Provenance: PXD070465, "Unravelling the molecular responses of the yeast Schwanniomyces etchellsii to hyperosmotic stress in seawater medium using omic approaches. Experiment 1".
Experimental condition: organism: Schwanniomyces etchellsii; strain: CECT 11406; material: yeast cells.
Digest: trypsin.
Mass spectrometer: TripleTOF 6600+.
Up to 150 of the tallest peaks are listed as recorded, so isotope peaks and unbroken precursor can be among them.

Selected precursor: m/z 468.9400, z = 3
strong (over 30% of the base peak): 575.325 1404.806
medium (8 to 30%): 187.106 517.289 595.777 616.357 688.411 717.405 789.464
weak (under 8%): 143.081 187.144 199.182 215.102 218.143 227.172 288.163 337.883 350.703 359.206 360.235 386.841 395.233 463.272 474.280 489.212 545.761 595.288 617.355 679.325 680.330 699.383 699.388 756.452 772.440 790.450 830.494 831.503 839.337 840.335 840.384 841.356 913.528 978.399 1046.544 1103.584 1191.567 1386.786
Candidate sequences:
  RFVNVTLTNGKR, probability 99%
Modifications: none; Formula: C61H105N21O17; Mass error: -1.1 ppm; Share of listed intensity explained: 70%; Bonds covered: 6 of 11; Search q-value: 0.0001; Measured neutral mass: 1403.798 Da
Assignments: 1404.806 [precursor] | 575.325 [y5] | 688.411 [y6] | 789.464 [y7] | 717.405 [b6] | 517.289 [b4] | 616.357 [b5] | 395.233 [y7 2+] | 699.388 [b6-H2O] | 474.280 [y4] | 359.206 [b6 2+] | 830.494 [b7] | 288.163 [y5 2+] | 360.235 [y3] | 772.440 [y7-NH3] | 913.528 [b8-H2O] | 463.272 [precursor-NH3 3+] | 831.503 [b7 isotope] | 617.355 [b5 isotope]